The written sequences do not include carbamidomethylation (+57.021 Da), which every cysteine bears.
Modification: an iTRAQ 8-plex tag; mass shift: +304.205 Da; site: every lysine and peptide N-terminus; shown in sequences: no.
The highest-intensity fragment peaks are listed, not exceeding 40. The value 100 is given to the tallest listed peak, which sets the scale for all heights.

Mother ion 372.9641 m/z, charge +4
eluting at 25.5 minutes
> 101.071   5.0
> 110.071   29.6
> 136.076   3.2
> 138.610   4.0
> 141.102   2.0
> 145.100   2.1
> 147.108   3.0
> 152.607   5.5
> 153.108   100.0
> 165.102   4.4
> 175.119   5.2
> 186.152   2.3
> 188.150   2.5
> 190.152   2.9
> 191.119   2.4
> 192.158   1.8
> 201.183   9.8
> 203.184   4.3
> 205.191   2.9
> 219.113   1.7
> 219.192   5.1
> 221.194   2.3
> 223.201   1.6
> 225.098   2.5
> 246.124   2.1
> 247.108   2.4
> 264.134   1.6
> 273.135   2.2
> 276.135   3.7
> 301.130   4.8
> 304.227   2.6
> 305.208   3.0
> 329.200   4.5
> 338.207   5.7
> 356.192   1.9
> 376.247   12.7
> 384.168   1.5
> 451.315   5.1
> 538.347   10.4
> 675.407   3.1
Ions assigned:
- 101.07: Q immonium
- 110.07: H immonium
- 136.08: Y immonium
- 329.20: y(3)-H2O++
- 338.21: y(3)++
- 376.25: b(1)
- 451.32: y(1)
- 538.35: y(2)
- 675.41: y(3)
Likeliest peptide: AFQYHSK (strong)
Elemental formula: C55[13C]14H105N17[15N]2O17
Monoisotopic mass: 1487.8346 Da
Precursor mass error: -4.9 ppm
Matched intensity: 29%
Bond coverage: 4 of 6
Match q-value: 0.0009
Source protein: Plasminogen (PLG, A0A452E7A0)
Residues: 70-76
Organism: Capra hircus
Precursor neutral mass: 1487.827 Da
Residues the ladder does not order: F2-Y4

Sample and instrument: The analysed material came from Capra hircus. The sample: strain: Anhui white goat; material: ovary; itraq mix: prepubertal and pubertal ovaries. The peptides come from proteins digested with trypsin. MS instrument: Q Exactive HF.